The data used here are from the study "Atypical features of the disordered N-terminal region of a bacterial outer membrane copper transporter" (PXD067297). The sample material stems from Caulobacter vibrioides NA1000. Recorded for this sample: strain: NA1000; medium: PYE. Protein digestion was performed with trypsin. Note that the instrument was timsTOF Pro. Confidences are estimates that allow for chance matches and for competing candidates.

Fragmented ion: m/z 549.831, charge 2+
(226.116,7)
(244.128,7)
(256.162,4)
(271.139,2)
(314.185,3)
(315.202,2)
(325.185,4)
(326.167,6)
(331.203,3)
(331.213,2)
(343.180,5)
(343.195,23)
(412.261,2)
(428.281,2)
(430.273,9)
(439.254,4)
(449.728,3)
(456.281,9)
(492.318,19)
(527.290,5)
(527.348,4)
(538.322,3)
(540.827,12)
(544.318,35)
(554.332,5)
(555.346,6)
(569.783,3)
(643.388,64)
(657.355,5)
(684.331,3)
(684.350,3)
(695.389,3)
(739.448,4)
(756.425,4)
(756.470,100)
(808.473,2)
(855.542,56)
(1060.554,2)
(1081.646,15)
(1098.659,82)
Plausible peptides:
#1 DKVLVNVGVR (firm, 99%)
Mods: none; Chemical formula: C48H87N15O14; Matched intensity: 88%; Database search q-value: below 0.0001; Observed mass: 1097.647 Da; Specificity: one end was not made by the enzyme
What each peak is: b2-H2O+ 226.12, b2+ 244.13, int. NVG 271.14, y3-NH3+ 314.19, a3+ 315.20, b3-H2O+ 325.19, b3-NH3+ 326.17, y3+ 331.21, b3+ 343.20, y8++ 428.28, y4+ 430.27, b4-NH3+ 439.25, b4+ 456.28, y9++ 492.32, y5-NH3+ 527.29, b5-NH3+ 538.32, precursor-H2O++ 540.83, y5+ 544.32, b5+ 555.35, y6+ 643.39, y7-NH3+ 739.45, y7+ 756.47, y8+ 855.54, precursor+ 1098.66